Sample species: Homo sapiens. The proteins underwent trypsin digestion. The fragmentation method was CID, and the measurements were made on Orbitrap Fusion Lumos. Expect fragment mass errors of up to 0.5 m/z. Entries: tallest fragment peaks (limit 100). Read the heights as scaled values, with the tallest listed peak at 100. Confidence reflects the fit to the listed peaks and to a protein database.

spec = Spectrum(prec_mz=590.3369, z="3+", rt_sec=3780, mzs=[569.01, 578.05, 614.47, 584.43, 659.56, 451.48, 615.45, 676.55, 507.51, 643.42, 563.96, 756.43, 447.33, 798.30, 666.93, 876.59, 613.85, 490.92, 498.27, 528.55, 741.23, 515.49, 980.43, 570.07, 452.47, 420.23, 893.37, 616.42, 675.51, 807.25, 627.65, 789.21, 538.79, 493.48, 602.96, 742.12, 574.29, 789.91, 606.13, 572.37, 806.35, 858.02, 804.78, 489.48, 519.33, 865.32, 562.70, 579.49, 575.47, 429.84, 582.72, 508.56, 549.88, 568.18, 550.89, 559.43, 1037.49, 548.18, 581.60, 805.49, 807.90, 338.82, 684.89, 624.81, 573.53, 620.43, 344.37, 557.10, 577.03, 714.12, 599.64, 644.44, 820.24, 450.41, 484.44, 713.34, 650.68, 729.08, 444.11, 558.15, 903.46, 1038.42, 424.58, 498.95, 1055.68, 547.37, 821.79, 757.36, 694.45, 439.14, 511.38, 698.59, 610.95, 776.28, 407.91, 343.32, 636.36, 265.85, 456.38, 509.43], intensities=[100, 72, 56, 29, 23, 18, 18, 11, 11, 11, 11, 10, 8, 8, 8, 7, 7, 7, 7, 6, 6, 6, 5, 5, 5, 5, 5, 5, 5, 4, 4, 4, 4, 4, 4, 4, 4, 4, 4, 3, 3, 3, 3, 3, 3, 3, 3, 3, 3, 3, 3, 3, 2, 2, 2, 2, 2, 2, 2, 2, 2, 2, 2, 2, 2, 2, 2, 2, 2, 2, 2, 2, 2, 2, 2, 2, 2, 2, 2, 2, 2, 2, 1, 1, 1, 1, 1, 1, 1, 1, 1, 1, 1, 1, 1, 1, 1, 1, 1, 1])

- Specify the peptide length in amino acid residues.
  It contains 12 residues.

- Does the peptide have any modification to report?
  Yes, it is modified: a TMTpro tag on the N-terminus.

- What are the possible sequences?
  [TMTpro]-DQQLSHLQNLIR (prob. 0.99)

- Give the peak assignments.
  420.23 (b1) | 447.33 (y7++) | 490.92 (y8++) | 507.51 (b6++) | 515.49 (y4) | 563.96 (b7++) | 584.43 (precursor-H2O+++) | 643.42 (y5) | 644.44 (y5 isotope) | 675.51 (y11++) | 684.89 (b9++) | 756.43 (y6) | 757.36 (y6 isotope) | 798.30 (b11++)

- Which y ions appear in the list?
  y4, y5, y6, y7, y8 and y11.

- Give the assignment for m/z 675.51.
  The signal at m/z 675.51 is annotated y11++: the last 11 residues (QQLSHLQNLIR), charge 2+.

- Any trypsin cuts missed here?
  No, none.

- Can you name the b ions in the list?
  b1, b6, b7, b9 and b11.